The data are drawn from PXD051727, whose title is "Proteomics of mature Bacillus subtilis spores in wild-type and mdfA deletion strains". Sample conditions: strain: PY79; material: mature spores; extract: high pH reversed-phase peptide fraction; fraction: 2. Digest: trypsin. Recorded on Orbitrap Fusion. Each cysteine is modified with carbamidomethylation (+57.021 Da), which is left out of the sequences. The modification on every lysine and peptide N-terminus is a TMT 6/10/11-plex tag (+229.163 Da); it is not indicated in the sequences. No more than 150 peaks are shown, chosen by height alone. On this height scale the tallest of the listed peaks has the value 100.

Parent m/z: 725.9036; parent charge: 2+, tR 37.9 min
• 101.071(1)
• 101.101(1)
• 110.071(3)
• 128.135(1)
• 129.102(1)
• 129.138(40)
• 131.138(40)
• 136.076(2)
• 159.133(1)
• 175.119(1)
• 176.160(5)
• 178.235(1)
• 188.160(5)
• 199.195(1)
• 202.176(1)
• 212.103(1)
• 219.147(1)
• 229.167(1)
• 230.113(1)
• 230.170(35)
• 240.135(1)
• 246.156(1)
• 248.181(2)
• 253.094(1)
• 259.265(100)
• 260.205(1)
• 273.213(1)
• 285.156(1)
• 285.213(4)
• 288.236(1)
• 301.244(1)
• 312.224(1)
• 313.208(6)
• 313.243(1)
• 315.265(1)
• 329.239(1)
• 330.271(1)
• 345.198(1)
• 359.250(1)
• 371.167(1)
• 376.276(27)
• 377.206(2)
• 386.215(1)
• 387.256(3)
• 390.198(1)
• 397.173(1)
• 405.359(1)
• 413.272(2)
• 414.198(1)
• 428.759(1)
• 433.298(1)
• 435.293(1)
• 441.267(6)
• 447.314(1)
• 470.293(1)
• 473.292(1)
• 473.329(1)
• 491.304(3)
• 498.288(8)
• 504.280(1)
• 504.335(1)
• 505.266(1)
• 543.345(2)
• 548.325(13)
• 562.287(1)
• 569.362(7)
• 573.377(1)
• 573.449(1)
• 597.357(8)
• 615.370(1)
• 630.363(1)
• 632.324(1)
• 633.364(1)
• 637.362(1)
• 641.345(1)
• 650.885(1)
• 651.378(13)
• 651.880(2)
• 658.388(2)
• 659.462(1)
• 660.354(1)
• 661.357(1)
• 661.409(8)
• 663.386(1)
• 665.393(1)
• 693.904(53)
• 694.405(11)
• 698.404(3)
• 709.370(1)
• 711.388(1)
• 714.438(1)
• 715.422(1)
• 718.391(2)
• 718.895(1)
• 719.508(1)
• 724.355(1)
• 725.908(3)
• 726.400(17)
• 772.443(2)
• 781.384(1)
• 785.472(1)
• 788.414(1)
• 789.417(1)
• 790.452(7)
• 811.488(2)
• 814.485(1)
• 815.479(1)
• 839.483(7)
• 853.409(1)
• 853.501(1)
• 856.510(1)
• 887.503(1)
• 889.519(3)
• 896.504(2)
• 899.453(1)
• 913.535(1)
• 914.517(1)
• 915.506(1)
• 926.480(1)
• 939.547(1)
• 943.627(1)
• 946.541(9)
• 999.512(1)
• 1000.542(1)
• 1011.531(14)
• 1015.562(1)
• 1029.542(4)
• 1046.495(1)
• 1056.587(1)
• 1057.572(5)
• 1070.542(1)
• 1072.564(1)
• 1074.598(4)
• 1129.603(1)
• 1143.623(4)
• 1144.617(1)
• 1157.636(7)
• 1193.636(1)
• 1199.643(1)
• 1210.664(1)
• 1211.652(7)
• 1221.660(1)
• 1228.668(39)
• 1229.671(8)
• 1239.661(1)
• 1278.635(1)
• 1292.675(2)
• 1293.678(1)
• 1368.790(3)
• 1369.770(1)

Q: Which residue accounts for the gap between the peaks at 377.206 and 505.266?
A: The spacing of 128.060 matches glutamine (Q), whose residue mass is 128.059.

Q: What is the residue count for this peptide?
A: 9 residues in total.

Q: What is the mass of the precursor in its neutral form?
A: Computed: 1449.793 Da. Method: (m/z − 1.00728) × 2.

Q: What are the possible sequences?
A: M[+15.9949]QGVEIGDK [0.99]

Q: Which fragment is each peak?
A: 376.276 -> y_1, 491.304 -> y_2, 548.325 -> y_3, 661.409 -> y_4, 790.452 -> y_5, 889.519 -> y_6, 946.541 -> y_7, 1074.598 -> y_8, 377.206 -> b_1, 505.266 -> b_2, 562.287 -> b_3, 359.250 -> y_1-NH3, 473.292 -> y_2-H2O, 772.443 -> y_5-H2O, 1056.587 -> y_8-H2O, 1057.572 -> y_8-NH3, 441.267 -> b_2-CH4SO, 498.288 -> b_3-CH4SO, 597.357 -> b_4-CH4SO, 726.400 -> b_5-CH4SO, 839.483 -> b_6-CH4SO, 896.504 -> b_7-CH4SO, 1011.531 -> b_8-CH4SO, 693.904 -> parent-CH4SO²⁺, 725.908 -> parent²⁺, 101.071 -> Q immonium, 230.170 -> intact tag, 128.135 -> tag reporter, 129.138 -> tag reporter, 131.138 -> tag reporter, 694.405 -> parent-CH4SO²⁺+i